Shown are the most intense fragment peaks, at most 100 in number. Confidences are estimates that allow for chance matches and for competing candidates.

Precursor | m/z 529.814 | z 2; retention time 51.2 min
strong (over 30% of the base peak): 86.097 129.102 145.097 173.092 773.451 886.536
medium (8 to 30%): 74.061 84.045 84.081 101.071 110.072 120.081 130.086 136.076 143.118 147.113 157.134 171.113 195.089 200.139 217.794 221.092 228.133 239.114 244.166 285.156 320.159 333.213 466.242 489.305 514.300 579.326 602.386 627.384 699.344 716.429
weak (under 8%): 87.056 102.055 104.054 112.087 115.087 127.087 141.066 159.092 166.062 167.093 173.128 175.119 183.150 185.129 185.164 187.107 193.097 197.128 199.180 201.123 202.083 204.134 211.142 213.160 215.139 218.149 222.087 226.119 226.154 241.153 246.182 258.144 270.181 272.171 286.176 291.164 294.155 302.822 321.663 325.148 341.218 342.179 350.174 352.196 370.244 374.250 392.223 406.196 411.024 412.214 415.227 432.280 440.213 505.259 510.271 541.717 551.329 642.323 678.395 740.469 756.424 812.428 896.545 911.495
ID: TALGNLGVSVK - 99%
Modifications: none; Monoisotopic mass: 1057.6132 Da; Bond coverage: 9 of 10; Protein match: DNA-directed RNA polymerase I subunit RPA34 (Polr1g, Q76KJ5); Position in protein: 203-213; Taxon: Mus musculus; Precursor neutral mass: 1057.613 Da
Ions assigned:
y1 147.113
y2 246.182
y3 333.213
y4 432.280
y5 489.305
y6 602.386
y7 716.429
y8 773.451
y9 886.536
b2 173.092
b3 286.176
y1-H2O 129.102
y1-NH3 130.086
y8-NH3 756.424
b5-NH3 440.213
a1 74.061
a2 145.097
int. LG-CO 143.118
int. AL-CO 157.134
int. LG 171.113
int. AL 185.129
int. VS 187.107
int. NL-CO 200.139
int. NL 228.133
int. LGV 270.181
int. LGN 285.156
int. GNLG 342.179
immonium K-NH3 84.081
immonium L/I 86.097
immonium N 87.056

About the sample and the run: Derived from Mus musculus. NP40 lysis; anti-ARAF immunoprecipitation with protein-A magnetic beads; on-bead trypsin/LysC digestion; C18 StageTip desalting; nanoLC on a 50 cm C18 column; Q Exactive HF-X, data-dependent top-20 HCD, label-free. Experimental condition: strain: NRAS-mutated mouse melanoma cells; material: cultured melanoma cells; medium: HAM F-12 with 10% fetal bovine serum; extract: anti-ARAF immunoprecipitation, on-bead tryptic digest. Digestion enzyme: trypsin. Fragmentation was carried out by HCD, with Q Exactive HF-X as the instrument.